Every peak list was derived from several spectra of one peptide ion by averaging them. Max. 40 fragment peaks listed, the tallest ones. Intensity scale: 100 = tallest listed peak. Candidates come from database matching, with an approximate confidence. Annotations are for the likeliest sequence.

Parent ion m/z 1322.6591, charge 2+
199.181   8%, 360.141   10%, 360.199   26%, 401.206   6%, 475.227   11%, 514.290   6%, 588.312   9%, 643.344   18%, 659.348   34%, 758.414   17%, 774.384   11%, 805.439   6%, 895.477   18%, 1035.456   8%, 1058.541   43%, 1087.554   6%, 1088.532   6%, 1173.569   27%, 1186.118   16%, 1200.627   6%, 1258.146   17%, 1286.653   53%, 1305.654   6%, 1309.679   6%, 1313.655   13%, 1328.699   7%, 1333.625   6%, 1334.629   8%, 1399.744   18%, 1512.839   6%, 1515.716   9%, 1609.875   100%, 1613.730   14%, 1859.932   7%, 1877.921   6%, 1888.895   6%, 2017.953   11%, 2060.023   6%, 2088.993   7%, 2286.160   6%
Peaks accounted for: 360.199 = y(3)+; 475.227 = y(4)+; 588.312 = y(5)+; 659.348 = y(6)+; 758.414 = y(7)+; 895.477 = y(8)+; 1058.541 = y(9)+; 1173.569 = y(10)+; 1286.653 = y(11)+; 1399.744 = y(12)+; 1609.875 = y(14)+; 805.439 = y(14)++; 2017.953 = y(15)+; 2088.993 = y(16)+; 1035.456 = b(7)+; 199.181 = a(2)+; 1313.655 = precursor-H2O++; 401.206 = LSEA internal
Rank 1: LLLSEAC[Glutathione]PLILDYHVALDNAR, probability 99%
Molecular formula: C115H186N30O37S2 | Calculated monoisotopic mass: 2643.3037 Da | Intensity explained: 69% | Cleavages seen: 13 of 20 | Protein match: Adenylosuccinate synthetase (purA, P0A7D4)

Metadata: Source species: Escherichia coli. Precursor fragmentation: HCD.